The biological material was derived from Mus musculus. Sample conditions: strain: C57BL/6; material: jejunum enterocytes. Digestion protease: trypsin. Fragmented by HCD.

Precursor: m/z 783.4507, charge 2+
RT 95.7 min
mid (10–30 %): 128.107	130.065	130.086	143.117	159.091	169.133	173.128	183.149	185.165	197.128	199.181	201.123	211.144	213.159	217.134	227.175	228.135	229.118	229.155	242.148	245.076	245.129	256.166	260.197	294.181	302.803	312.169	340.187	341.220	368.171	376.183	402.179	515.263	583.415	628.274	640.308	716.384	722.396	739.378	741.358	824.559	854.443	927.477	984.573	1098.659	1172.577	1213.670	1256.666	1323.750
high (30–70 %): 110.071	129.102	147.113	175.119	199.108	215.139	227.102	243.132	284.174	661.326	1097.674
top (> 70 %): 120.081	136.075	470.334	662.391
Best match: LEPELC[Carbamidomethyl]QILPLLK (near certain, 99%)
PTMs: carbamidomethylation on C6
Precursor mass error: -1.9 ppm
Explained intensity: 33%
Bonds covered: 8 of 12
Protein: Toll-like receptor 3 (Tlr3, Q99MB1)
Organism: Mus musculus
Observed mass: 1564.887 Da
Residues whose order the peaks leave open: L1-E2, L5-C6, Q7-I8, P10-L11
Ions assigned:
y11 2+ 662.391
y4 470.334
y1-H2O 129.102
a2 215.139
y1 147.113
b2 243.132
y9 1097.674
y2 260.197
b3 340.187
y1-NH3 130.086
int. PELC[Carbamidomethyl]QI 741.358
y5 583.415
int. PELC[Carbamidomethyl]Q 628.274
int. LC[Carbamidomethyl]Q 402.179
y7 824.559
int. LC[Carbamidomethyl]QI 515.263